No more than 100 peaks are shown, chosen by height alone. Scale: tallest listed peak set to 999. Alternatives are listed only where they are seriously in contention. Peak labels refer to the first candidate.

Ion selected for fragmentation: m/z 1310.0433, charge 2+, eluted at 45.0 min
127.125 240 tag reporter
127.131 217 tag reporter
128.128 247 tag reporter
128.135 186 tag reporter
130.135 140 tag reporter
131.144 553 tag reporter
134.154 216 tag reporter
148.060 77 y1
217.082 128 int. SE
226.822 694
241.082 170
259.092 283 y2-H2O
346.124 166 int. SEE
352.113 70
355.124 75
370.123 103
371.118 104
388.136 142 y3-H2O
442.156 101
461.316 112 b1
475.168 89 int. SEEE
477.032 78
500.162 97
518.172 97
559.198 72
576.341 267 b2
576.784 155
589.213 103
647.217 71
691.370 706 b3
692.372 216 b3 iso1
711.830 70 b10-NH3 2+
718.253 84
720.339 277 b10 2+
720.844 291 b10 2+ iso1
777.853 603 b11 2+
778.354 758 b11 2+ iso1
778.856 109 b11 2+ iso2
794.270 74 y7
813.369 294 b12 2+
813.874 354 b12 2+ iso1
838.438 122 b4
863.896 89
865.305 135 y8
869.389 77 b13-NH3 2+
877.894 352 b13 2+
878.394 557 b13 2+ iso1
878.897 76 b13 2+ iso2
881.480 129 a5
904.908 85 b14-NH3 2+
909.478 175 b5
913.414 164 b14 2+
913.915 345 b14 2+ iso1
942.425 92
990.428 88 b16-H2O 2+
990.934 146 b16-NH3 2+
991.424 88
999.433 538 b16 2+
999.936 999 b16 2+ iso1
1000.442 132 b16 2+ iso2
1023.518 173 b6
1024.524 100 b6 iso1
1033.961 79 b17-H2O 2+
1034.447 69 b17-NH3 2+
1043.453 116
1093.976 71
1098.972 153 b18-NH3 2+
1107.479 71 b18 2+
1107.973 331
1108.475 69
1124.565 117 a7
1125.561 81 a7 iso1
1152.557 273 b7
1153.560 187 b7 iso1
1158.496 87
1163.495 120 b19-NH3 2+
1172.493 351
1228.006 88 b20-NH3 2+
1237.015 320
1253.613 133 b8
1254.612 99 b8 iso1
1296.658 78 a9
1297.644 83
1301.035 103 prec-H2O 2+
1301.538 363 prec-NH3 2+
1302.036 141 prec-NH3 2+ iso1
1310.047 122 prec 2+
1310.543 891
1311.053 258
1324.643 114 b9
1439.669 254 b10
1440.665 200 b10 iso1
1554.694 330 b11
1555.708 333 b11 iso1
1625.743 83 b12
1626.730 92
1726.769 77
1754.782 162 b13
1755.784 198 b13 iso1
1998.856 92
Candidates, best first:
1) (+304.21)-RDDFANETADDAEAGDSEEEE | high
PTMs: a TMTpro tag on the N-terminus; Monoisotopic mass: 2618.0701 Da; Precursor mass error: +0.8 ppm; Matched intensity: 75%; Backbone bonds with an ion: 17 of 20; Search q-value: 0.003; Residues whose order the peaks leave open: G15-D16, S17-E18

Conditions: The protease used was trypsin. For these measurements the instrument was Orbitrap Fusion Lumos.